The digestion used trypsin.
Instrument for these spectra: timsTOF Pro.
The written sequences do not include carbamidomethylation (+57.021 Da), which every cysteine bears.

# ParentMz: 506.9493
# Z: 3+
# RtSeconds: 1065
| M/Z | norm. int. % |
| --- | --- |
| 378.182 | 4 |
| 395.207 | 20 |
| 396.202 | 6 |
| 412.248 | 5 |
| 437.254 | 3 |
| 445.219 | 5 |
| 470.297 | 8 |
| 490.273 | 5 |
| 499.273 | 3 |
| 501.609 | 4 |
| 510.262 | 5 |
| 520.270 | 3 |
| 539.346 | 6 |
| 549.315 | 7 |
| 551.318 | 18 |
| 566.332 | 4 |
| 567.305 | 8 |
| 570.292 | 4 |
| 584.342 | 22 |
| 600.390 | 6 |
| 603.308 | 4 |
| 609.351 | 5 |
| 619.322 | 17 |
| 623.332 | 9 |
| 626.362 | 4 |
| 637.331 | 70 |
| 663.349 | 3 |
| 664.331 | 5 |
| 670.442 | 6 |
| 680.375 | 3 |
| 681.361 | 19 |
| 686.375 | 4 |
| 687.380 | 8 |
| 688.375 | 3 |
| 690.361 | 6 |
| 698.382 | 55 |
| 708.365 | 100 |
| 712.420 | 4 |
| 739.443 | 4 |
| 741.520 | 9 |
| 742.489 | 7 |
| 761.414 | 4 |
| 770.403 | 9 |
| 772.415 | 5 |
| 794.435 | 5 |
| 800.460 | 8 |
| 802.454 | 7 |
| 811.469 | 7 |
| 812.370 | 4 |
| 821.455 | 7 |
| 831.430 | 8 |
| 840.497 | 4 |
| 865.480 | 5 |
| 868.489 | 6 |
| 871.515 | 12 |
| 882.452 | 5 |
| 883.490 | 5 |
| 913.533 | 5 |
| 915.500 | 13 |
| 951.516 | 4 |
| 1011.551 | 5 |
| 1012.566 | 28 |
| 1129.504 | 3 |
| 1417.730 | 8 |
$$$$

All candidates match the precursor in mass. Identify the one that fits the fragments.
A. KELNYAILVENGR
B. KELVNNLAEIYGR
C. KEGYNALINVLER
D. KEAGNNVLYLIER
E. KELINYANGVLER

It's B: KELVNNLAEIYGR. Matched b and y ion counts: 3 for A, 9 for B, 0 for C, 0 for D and 2 for E.

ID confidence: 99%
Peak labels: 708.365 (y6), 637.331 (y5), 698.382 (b6), 584.342 (b5), 395.207 (y3), 681.361 (b6-NH3), 619.322 (y5-H2O), 470.297 (b4), 821.455 (y7), 811.469 (b7), 690.361 (y6-H2O), 1011.551 (b9), 794.435 (b7-NH3), 865.480 (b8-NH3), 566.332 (b5-H2O), 378.182 (y3-NH3), 680.375 (b6-H2O)